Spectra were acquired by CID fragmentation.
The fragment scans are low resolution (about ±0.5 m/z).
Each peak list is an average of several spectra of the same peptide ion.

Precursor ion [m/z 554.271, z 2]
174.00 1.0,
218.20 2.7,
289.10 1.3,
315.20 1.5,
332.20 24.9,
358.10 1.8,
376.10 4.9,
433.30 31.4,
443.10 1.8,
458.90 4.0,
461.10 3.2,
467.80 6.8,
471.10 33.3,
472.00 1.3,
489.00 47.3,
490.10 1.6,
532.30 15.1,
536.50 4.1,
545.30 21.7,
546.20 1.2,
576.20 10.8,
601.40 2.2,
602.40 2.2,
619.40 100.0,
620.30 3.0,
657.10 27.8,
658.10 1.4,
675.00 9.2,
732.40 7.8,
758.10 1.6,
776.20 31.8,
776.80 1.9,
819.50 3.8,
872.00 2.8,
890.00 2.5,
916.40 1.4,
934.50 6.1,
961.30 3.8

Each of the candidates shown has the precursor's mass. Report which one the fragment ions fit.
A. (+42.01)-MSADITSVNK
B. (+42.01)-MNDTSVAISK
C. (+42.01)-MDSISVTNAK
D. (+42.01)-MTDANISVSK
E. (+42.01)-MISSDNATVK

Candidate C: (+42.01)-MDSISVTNAK.

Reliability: almost certain, 99%
Ion assignments:
  218.20 y(2)
  332.20 y(3)
  376.10 b(3)
  433.30 y(4)
  458.90 y(9)-H2O 2+
  461.10 a(4)
  467.80 y(9) 2+
  471.10 b(4)-H2O
  472.00 b(4)-H2O isotope
  489.00 b(4)
  490.10 b(4) isotope
  532.30 y(5)
  545.30 prec-H2O 2+
  576.20 b(5)
  601.40 y(6)-H2O
  602.40 y(6)-NH3
  619.40 y(6)
  620.30 y(6) isotope
  657.10 b(6)-H2O
  658.10 b(6)-H2O isotope
  675.00 b(6)
  732.40 y(7)
  776.20 b(7)
  819.50 y(8)
  934.50 y(9)
  961.30 b(9)